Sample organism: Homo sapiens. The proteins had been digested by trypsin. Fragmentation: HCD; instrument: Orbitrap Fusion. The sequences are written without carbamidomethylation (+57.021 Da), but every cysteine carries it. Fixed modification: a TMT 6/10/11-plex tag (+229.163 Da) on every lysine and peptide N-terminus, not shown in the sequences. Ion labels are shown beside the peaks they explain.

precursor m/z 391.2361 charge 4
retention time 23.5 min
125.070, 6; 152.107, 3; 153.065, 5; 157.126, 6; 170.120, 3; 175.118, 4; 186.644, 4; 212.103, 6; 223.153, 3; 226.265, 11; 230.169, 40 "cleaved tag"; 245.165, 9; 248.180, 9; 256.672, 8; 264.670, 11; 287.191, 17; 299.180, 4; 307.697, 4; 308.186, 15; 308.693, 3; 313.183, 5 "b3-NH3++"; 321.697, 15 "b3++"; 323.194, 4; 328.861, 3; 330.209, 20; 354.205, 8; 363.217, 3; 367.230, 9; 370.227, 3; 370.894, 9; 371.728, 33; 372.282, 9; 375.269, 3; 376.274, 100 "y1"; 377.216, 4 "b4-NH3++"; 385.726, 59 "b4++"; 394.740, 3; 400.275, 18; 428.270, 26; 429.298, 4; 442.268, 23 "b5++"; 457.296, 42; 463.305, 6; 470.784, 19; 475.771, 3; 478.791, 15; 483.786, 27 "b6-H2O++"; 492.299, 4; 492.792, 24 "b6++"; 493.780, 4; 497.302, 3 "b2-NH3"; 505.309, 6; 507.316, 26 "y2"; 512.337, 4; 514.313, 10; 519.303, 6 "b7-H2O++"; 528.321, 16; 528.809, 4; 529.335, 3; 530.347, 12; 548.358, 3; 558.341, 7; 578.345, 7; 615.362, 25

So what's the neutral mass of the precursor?
Evaluating 4 × (m/z − 1.00728) gives 1560.915 Da.

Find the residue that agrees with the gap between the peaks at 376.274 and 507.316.
Gap: 131.042 | Match: methionine (M) | Residue mass: 131.040

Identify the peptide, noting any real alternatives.
RQQQLTAMK
Certainty: near certain

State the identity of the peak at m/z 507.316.
The signal at m/z 507.316 corresponds to y2, namely the last 2 residues (MK), charge 1+.

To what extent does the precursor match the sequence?
That is an error of -1.5 ppm, since the calculated m/z is 391.2367.

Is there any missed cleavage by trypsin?
Missed after R1; count 1.